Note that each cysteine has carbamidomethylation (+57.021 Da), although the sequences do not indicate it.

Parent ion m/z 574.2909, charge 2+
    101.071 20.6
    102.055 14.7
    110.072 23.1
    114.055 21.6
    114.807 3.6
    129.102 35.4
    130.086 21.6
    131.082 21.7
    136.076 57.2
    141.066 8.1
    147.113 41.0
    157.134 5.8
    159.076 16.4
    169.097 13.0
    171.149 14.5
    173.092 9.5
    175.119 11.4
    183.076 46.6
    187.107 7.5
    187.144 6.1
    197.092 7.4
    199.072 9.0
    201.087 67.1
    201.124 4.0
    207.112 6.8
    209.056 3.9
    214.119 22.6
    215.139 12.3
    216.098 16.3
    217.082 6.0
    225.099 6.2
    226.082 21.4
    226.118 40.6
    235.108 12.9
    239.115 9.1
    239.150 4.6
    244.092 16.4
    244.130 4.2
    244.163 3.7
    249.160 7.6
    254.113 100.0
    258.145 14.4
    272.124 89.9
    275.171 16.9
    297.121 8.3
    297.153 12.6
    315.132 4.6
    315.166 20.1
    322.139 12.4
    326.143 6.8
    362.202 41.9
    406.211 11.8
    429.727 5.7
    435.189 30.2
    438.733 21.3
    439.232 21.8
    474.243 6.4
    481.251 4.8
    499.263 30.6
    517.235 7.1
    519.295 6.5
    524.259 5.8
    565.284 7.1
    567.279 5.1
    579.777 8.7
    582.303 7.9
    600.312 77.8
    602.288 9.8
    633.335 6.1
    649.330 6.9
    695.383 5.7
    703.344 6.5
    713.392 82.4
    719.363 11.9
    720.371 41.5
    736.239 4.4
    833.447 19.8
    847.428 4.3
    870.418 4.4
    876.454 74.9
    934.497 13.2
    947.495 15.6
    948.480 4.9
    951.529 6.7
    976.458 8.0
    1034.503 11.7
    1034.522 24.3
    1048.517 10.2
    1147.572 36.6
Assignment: [Acetyl]-ASAYLTHSQK
Chance of being right: 99%
Mods: acetylation on the N-terminus | Molecular formula: C50H78N14O17 | Calculated mass: 1146.5669 Da | Precursor mass error: +0.3 ppm | Explained intensity: 72% | Backbone bonds with an ion: 9 of 9 | Species: Danio rerio
Annotation:
- y1, 147.113
- y2, 275.171
- y3, 362.202
- y4, 499.263
- y5, 600.312
- y6, 713.392
- y7, 876.454
- y7++, 438.733
- y8, 947.495
- y8++, 474.243
- y9, 1034.522
- b1, 114.055
- b2, 201.087
- b3, 272.124
- b4, 435.189
- b6, 649.330
- y1-H2O, 129.102
- y1-NH3, 130.086
- y2-NH3, 258.145
- y4-H2O, 481.251
- y5-H2O, 582.303
- y6-H2O, 695.383
- y7-H2O++, 429.727
- b2-H2O, 183.076
- b3-H2O, 254.113
- a2, 173.092
- a3, 244.130
- prec-H2O++, 565.284
- prec, 1147.572
- int(SA-CO), 131.082
- int(SA-H2O), 141.066
- int(SA), 159.076
- int(LT-CO), 187.144
- int(AY-CO), 207.112
- int(LT), 215.139
- int(SQ), 216.098
- int(HS), 225.099
- int(AY), 235.108
- int(TH), 239.115
- int(SAY), 322.139
- int(THS), 326.143
- int(LTHS), 439.232
- imm Q, 101.071
- imm H, 110.072
- imm Y, 136.076

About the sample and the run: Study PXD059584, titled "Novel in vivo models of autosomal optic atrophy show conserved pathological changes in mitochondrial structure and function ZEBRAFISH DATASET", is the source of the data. The specimen is from Danio rerio. Conditions of this sample: material: larval heads. enzyme=trypsin. Source instrument: Q Exactive. Peaks come from MaxQuant's processed lists, in which most multiply charged fragments are given as 1+.